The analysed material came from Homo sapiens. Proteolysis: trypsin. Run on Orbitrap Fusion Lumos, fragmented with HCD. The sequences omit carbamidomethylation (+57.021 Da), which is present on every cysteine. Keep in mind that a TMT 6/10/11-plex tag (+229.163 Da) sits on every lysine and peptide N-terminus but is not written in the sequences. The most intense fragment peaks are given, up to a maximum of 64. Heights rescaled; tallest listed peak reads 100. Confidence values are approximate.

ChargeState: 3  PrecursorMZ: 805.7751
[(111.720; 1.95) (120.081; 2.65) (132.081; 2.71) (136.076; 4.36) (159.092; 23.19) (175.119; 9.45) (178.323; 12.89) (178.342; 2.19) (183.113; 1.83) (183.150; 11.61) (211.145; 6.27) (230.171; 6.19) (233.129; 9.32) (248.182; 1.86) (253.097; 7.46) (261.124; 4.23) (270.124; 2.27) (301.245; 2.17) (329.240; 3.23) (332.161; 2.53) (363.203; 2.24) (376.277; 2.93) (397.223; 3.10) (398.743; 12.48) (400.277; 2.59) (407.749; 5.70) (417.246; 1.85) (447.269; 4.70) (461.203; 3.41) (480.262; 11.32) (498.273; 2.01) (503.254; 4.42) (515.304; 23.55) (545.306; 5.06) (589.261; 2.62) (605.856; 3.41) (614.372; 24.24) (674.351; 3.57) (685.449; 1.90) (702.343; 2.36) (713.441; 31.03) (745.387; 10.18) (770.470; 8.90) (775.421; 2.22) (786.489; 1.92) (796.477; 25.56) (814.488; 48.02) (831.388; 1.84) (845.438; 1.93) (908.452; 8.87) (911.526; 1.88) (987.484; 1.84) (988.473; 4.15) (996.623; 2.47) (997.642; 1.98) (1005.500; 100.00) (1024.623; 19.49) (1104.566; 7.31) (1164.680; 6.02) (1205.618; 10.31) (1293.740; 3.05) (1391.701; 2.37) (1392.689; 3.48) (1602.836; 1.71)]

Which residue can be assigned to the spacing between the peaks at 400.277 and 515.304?
Peak-to-peak difference 115.027; matches aspartate (D), residue mass 115.027.

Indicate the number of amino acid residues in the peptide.
It has 19 residues.

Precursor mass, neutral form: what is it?
The m/z less the proton mass (1.00728), all multiplied by 3, is 2414.303 Da.

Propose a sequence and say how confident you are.
VADVVTPLWTVPYAEQLER
Est. probability: 0.99

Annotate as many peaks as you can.
136.076 imm. Y, 159.092 imm. W, 175.119 y1, 183.150 int(PL-28), 211.145 int(PL), 230.171 cleaved tag, 233.129 int(PY-28), 261.124 int(PY), 301.245 a1, 329.240 b1, 332.161 int(PYA), 397.223 int(PLW), 400.277 b2, 417.246 y3, 461.203 int(PYAE), 498.273 int(TPLW), 503.254 y8^2, 515.304 b3, 545.306 y4, 589.261 int(PYAEQ), 614.372 b4, 674.351 y5, 685.449 a5, 702.343 int(PYAEQL), 713.441 b5, 745.387 y6, 786.489 a6, 796.477 b6-18, 814.488 b6, 908.452 y7, 987.484 y8-18, 988.473 y8-17, 1005.500 y8, 1024.623 b8, 1104.566 y9, 1205.618 y10, 1293.740 b10-18, 1391.701 y11

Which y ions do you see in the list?
y1, y3, y4, y5, y6, y7, y8, y9, y10 and y11.

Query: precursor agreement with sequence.
Calculated m/z: 805.7756; error: -0.6 ppm.

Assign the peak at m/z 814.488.
You are looking at b6 at m/z 814.488, which corresponds to the first 6 residues (VADVVT), charge 1+.

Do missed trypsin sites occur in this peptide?
No.